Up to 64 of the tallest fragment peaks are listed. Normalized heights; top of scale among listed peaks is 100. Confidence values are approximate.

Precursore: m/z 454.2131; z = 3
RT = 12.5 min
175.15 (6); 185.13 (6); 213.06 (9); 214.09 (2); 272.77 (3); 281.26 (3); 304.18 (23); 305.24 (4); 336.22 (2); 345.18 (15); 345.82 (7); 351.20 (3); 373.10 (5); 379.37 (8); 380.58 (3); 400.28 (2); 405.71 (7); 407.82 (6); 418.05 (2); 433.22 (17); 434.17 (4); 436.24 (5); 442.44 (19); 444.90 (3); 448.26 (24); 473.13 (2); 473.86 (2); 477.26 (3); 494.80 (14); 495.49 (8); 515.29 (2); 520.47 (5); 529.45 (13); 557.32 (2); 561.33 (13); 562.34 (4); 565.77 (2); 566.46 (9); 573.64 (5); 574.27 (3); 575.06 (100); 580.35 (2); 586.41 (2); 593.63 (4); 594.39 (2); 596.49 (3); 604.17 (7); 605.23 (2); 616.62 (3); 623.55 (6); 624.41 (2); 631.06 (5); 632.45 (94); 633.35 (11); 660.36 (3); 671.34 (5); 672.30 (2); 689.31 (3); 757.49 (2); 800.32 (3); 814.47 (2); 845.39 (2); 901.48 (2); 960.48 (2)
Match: PDC(+57.02)SSGPVKEER (0.99)
Chemical formula: C54H89N17O22S | Monoisotopic mass: 1359.6089 Da | Cleavages seen: 11 of 11 | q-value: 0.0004 | Observed mass: 1359.617 Da | Cleavage: one end was not made by the enzyme | Residues the ladder does not order: none
Annotation:
ion	m/z
y10²⁺	575.06
y11²⁺	632.45
precursor-H2O³⁺	448.26
y2	304.18
y8-H2O²⁺	442.44
y3	433.22
a3	345.18
y9²⁺	494.80
y4	561.33
b10²⁺	529.45
b2	213.06
y6²⁺	379.37
b6	604.17
a2	185.13
y7²⁺	407.82
y1	175.15
b3	373.10
y3 13C	434.17
y4 13C	562.34
b7²⁺	351.20
b8	800.32
y5	660.36
b6 13C	605.23
y7	814.47
y8	901.48
y6	757.49

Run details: Conditions of this sample: run type: standard; material: synthetic tryptic peptide pool. The peptide ions were fragmented by CID; the mass spectrometer was Orbitrap Fusion ETD. MS2 resolution: low (0.5 m/z tolerance). Origin: chemical peptide synthesis.